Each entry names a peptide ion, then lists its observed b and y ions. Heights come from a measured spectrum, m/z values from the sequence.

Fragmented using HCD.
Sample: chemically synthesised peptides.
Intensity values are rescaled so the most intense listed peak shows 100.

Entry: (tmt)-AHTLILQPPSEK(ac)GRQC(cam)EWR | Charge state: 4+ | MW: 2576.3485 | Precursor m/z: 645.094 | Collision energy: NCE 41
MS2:
175.119  58 <y1>
219.637  26 <b2^2>
270.161  95 <b3^2>
301.207  34 <b1>
326.703  86 <b4^2>
361.198  86 <y2>
383.245  30 <b5^2>
438.266  73 <b2>
439.787  3 <b6^2>
492.233  6 <y11^3>
524.584  7 <y12^3>
539.314  95 <b3>
581.283  23 <y8^2>
650.271  9 <y4>
652.398  100 <b4>
689.320  17 <y10^2>
737.846  53 <y11^2>
765.482  34 <b5>
786.373  83 <y12^2>
850.402  4 <y13^2>
878.566  10 <b6>
906.944  7 <y14^2>
$$$$

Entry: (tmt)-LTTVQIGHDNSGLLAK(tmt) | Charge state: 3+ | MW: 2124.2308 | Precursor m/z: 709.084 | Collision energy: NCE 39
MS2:
343.254  19 <b1>
376.276  59 <y1>
444.302  15 <b2>
447.313  87 <y2>
540.324  15 <b8^2>
545.350  47 <b3>
560.397  70 <y3>
592.335  12 <y9^2>
597.838  37 <b9^2>
620.846  5 <y10^2>
644.418  61 <b4>
654.859  18 <b10^2>
673.481  19 <y4>
677.388  2 <y11^2>
698.375  8 <b11^2>
726.886  22 <b12^2>
730.502  41 <y5>
772.477  100 <b5>
783.428  9 <b13^2>
817.534  27 <y6>
839.970  2 <b14^2>
885.561  31 <b6>
931.577  27 <y7>
942.582  47 <b7>
1046.604  24 <y8>
1079.641  2 <b8>
1183.663  3 <y9>
1240.685  6 <y10>
1353.769  2 <y11>
$$$$

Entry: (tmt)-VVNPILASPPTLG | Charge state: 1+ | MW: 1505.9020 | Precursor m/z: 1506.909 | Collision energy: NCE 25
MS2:
329.239  2 <b1>
428.307  3 <b2>
484.277  26 <y5>
542.350  9 <b3>
639.403  2 <b4>
752.487  14 <b5>
865.571  26 <b6>
936.608  48 <b7>
965.567  5 <y10>
1023.640  100 <b8>
1318.793  2 <b11>
1431.877  8 <b12>
$$$$

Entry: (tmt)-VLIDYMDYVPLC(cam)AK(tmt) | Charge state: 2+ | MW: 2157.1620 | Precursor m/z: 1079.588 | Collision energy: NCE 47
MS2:
329.239  100 <b1>
376.276  20 <y1>
442.323  55 <b2>
447.313  12 <y2>
555.407  12 <b3>
607.344  11 <y3>
670.434  40 <b4>
720.428  2 <y4>
817.480  10 <y5>
833.497  6 <b5>
964.538  2 <b6>
1079.564  10 <b7>
$$$$

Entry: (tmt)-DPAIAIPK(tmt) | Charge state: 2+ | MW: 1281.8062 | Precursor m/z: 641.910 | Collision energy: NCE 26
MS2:
345.197  80 <b1>
376.276  4 <y1>
442.250  2 <b2>
469.815  3 <y7^2>
473.328  100 <y2>
513.287  8 <b3>
586.413  13 <y3>
626.371  23 <b4>
657.450  23 <y4>
697.408  27 <b5>
770.534  6 <y5>
810.492  51 <b6>
841.571  2 <y6>
938.624  56 <y7>
$$$$

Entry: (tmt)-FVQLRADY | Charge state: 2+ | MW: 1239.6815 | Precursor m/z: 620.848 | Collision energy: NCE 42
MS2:
182.081  16 <y1>
297.108  7 <y2>
377.239  47 <b1>
437.279  27 <b5^2>
476.307  63 <b2>
524.246  6 <y4>
530.311  26 <b7^2>
604.366  100 <b3>
637.330  7 <y5>
717.450  25 <b4>
765.389  8 <y6>
864.457  16 <y7>
$$$$

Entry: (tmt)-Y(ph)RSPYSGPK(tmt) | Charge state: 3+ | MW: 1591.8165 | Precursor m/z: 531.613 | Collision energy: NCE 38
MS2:
237.168  46 <y2^2>
265.679  10 <y3^2>
309.195  3 <y4^2>
315.154  27 <b2^2>
358.670  20 <b3^2>
376.276  48 <y1>
439.253  5 <y6^2>
473.200  6 <b1>
473.328  73 <y2>
488.728  33 <b5^2>
530.350  77 <y3>
560.755  21 <b7^2>
609.281  7 <b8^2>
617.382  100 <y4>
629.301  6 <b2>
780.445  14 <y5>
877.498  27 <y6>
964.530  5 <y7>
$$$$

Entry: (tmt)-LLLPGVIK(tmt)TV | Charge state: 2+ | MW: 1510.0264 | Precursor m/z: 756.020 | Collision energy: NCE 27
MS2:
343.254  27 <b1>
456.338  35 <b2>
471.813  3 <y7^2>
528.355  2 <y8^2>
569.422  100 <b3>
576.392  6 <y3>
646.957  21 <b8^2>
689.476  6 <y4>
697.481  15 <b9^2>
723.497  2 <b5>
788.544  1 <y5>
822.565  4 <b6>
845.566  2 <y6>
935.649  3 <b7>
942.619  67 <y7>
1055.703  12 <y8>
1168.787  10 <y9>
$$$$

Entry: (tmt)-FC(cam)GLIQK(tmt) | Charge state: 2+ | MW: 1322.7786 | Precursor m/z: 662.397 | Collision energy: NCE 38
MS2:
376.276  100 <y1>
377.239  81 <b1>
394.266  2 <y5^2>
504.334  89 <y2>
537.269  36 <b2>
594.291  45 <b3>
617.418  50 <y3>
707.375  76 <b4>
730.502  10 <y4>
787.524  26 <y5>
820.459  42 <b5>
947.555  29 <y6>
$$$$

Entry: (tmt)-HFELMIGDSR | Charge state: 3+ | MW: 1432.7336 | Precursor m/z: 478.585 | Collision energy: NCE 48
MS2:
175.119  17 <y1>
184.118  6 <b1^2>
257.652  5 <b2^2>
262.151  90 <y2>
322.174  11 <b3^2>
367.229  100 <b1>
377.178  1 <y3>
378.716  1 <b4^2>
434.199  11 <y4>
514.298  24 <b2>
547.283  11 <y5>
643.340  39 <b3>
678.324  5 <y6>
756.424  4 <b4>
$$$$

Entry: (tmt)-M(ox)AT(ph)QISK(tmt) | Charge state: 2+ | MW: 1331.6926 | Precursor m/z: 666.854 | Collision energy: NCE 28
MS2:
376.276  25 <y1>
377.206  27 <b1>
448.243  15 <b2>
463.308  65 <y2>
576.392  29 <y3>
629.257  15 <b3>
704.450  100 <y4>
757.315  6 <b4>
870.399  17 <b5>
885.464  3 <y5>
956.502  6 <y6>
$$$$

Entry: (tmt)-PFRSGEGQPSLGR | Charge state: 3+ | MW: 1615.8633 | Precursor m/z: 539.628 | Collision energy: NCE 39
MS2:
175.119  79 <y1>
232.140  22 <y2>
265.158  7 <y5^2>
315.700  14 <b3^2>
345.224  25 <y3>
359.216  5 <b4^2>
387.727  6 <b5^2>
432.257  40 <y4>
452.248  20 <b6^2>
474.291  29 <b2>
480.759  26 <b7^2>
529.309  100 <y5>
544.788  65 <b8^2>
593.314  6 <b9^2>
636.830  16 <b10^2>
657.368  5 <y6>
714.389  35 <y7>
843.432  6 <y8>
900.453  18 <y9>
960.510  13 <b7>
987.485  33 <y10>
1088.569  13 <b8>
$$$$

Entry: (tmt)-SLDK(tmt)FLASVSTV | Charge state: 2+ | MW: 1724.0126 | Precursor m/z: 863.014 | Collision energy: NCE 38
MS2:
118.086  1 <y1>
219.134  7 <y2>
306.166  3 <y3>
317.202  10 <b1>
430.286  6 <b2>
545.313  32 <b3>
581.865  48 <b6^2>
617.384  67 <b7^2>
660.900  100 <b8^2>
710.434  30 <b9^2>
753.950  25 <b10^2>
804.474  8 <b11^2>
902.571  4 <b4>
1049.640  6 <b5>
1162.724  7 <b6>
1180.714  5 <y9>
1233.761  5 <b7>
1295.741  1 <y10>
1320.793  4 <b8>
1408.825  1 <y11>
1506.893  1 <b10>
$$$$

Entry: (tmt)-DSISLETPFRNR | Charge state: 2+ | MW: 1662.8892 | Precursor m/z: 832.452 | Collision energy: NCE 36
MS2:
175.119  39 <y1>
289.162  8 <y2>
345.197  46 <b1>
432.229  48 <b2>
545.313  60 <b3>
632.345  36 <b4>
660.357  100 <y11^2>
688.375  24 <b10^2>
689.384  16 <y5>
790.432  26 <y6>
874.472  58 <b6>
975.520  31 <b7>
1032.558  9 <y8>
1219.641  10 <b9>
1319.707  11 <y11>
1489.785  40 <b11>
$$$$